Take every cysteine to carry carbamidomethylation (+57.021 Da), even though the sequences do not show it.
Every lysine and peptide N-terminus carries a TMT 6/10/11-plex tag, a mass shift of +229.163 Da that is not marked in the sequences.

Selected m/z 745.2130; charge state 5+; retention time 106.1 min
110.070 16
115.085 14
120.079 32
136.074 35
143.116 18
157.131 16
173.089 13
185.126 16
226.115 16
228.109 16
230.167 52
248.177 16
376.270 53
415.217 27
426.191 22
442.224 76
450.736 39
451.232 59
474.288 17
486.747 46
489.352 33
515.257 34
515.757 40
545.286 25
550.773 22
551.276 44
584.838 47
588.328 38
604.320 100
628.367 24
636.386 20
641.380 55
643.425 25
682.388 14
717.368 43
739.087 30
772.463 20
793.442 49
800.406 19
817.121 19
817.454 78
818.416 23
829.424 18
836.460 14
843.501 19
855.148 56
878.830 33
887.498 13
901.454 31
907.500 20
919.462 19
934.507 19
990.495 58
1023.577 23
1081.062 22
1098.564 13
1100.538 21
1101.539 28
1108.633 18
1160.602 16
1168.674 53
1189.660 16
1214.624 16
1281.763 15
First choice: LMNETTAVALAYGIYKQDLPALEEKPR [almost certain]
Theoretical neutral mass: 3721.0733 Da; Bonds covered: 14 of 26; From protein: Heat shock 70 kDa protein 4 (Hspa4, Q61316); Residues: 170-196; Protein's organism: Mus musculus; Neutral mass: 3721.029 Da; Order not shown by the fragments: L1-M2, V8-A9, G13-I14, Y15-D18, P20-L22, E23-R27
Peak annotations:
887.498	y5
1168.674	y8
584.838	y8^2
1281.763	y9
641.380	y9^2
682.388	y13^3
739.087	y15^3
1189.660	y16^2
793.442	y16^3
817.121	y17^3
474.288	b2
588.328	b3
717.368	b4
818.416	b5
919.462	b6
990.495	b7
1160.602	b9
800.406	b5-H2O
901.454	b6-H2O
136.074	Y immonium
230.167	cleaved tag

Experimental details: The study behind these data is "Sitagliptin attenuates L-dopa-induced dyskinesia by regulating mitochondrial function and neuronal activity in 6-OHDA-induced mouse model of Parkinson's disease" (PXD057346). The sample analysed here came from Mus musculus. Sample conditions: run type: fraction series; material: striatum; mixed conditions: vehicle + L-dopa and sitagliptin + L-dopa; fraction: fraction 07. The proteins were cleaved with trypsin. Measured on Orbitrap Exploris 240 (HCD).